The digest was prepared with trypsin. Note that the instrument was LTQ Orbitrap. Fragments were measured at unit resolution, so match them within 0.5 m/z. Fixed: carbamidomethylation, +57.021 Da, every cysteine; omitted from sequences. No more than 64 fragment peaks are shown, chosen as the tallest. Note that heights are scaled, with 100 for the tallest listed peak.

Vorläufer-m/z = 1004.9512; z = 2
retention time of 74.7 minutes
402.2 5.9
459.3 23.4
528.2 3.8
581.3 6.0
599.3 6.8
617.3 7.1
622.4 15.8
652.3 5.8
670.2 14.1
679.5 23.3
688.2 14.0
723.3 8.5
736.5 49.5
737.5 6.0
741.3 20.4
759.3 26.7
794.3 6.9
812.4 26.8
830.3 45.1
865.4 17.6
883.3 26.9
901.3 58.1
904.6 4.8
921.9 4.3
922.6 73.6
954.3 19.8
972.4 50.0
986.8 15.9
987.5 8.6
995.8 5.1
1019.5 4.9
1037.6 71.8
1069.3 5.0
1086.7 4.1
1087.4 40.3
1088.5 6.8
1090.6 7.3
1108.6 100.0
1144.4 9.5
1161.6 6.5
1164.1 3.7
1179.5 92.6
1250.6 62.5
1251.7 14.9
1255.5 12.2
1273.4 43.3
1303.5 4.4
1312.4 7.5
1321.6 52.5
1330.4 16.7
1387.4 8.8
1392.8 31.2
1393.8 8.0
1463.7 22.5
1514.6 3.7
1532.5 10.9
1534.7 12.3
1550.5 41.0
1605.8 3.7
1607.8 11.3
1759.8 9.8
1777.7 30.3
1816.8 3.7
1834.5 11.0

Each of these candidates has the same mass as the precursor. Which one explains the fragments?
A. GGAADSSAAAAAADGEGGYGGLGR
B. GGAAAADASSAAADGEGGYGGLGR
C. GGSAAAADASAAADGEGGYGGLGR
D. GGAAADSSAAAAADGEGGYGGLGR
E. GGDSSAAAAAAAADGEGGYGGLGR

Answer: E
b and y ions with a match: 29 for A, 24 for B, 25 for C, 28 for D and 31 for E.

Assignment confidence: very high
Explained peaks: y4 402.2, y5 459.3, b7-H2O 528.2, y13-H2O²⁺ 581.3, b8-H2O 599.3, b8 617.3, y6 622.4, y15-H2O²⁺ 652.3, b9-H2O 670.2, y7 679.5, b9 688.2, y8 736.5, y8 iso1 737.5, b10-H2O 741.3, b10 759.3, y19-H2O²⁺ 794.3, b11-H2O 812.4, b11 830.3, y9 865.4, b12-H2O 883.3, b12 901.3, y10-H2O 904.6, y10 922.6, b13-H2O 954.3, b13 972.4, p-H2O²⁺ 995.8, y11-H2O 1019.5, y11 1037.6, b14-H2O 1069.3, b14 1087.4, b14 iso1 1088.5, y12-H2O 1090.6, y12 1108.6, b15 1144.4, y13-H2O 1161.6, y13 1179.5, y14 1250.6, y14 iso1 1251.7, b16-H2O 1255.5, b16 1273.4, y15-H2O 1303.5, b17-H2O 1312.4, y15 1321.6, b17 1330.4, b18 1387.4, y16 1392.8, y16 iso1 1393.8, y17 1463.7, b19-H2O 1532.5, y18 1534.7, b19 1550.5, y19 1605.8, b20 1607.8, b22-H2O 1759.8, b22 1777.7, b23-H2O 1816.8, b23 1834.5